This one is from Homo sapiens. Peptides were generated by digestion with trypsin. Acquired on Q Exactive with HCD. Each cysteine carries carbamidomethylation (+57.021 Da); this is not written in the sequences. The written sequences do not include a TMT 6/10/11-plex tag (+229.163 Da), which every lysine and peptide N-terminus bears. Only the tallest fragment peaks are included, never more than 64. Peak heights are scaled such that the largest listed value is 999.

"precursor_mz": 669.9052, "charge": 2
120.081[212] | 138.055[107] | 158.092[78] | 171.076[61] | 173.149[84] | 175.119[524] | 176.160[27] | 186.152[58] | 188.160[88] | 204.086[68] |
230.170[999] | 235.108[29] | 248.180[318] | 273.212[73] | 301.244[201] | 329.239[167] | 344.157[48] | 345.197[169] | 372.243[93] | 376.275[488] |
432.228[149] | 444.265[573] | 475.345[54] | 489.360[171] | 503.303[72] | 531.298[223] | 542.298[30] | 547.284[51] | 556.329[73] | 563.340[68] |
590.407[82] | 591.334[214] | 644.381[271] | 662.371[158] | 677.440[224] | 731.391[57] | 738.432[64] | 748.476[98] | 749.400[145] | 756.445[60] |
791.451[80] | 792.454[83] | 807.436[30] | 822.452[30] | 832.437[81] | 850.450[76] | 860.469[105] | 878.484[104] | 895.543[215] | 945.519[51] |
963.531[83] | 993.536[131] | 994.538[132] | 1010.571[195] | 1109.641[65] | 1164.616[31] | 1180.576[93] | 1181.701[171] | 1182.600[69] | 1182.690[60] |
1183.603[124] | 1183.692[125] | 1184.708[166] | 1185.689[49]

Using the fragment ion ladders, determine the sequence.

The precursor m/z of 669.9052 at charge 2+ translates to a neutral mass of 1337.796 Da.

We read the y series from the C-terminus, starting from water plus a proton (19.018):
y1 376.275: +357.257 = K(+229.16)
y2 489.360: +113.085 = L/I
y3 590.407: +101.047 = T
y4 677.440: +87.033 = S
y5 748.476: +71.036 = A
y6 895.543: +147.067 = F
y7 1010.571: +115.028 = D
From the last y ion to the whole peptide (MH+): 328.23 = V with the terminal +229.16

b series, read from the N-terminus, beginning at a proton (1.007):
b1 329.239: +328.232 = V with the terminal +229.16
b2 444.265: +115.026 = D
b3 591.334: +147.069 = F
b4 662.371: +71.037 = A
b5 749.400: +87.029 = S
b6 850.450: +101.050 = T
b7 963.531: +113.081 = L/I
How far from the last b ion to MH+ minus water? 357.26 = K(+229.16)

Peptide matched to the spectrum: VDFASTLK, computed mass 1337.796 Da. Telling L from I takes more than these masses.

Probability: 99%
Annotation: 230.17 is whole tag; 444.27 is b2; 376.28 is y1; 677.44 is y4; 895.54 is y6; 591.33 is b3; 120.08 is F immonium; 301.24 is a1; 1010.57 is y7; 489.36 is y2; 329.24 is b1; 662.37 is b4; 749.40 is b5; 994.54 is y7-17 M+1; 993.54 is y7-17; 748.48 is y5; 963.53 is b7; 590.41 is y3; 832.44 is b6-18; 850.45 is b6; 563.34 is a3; 731.39 is b5-18; 945.52 is b7-18; 822.45 is a6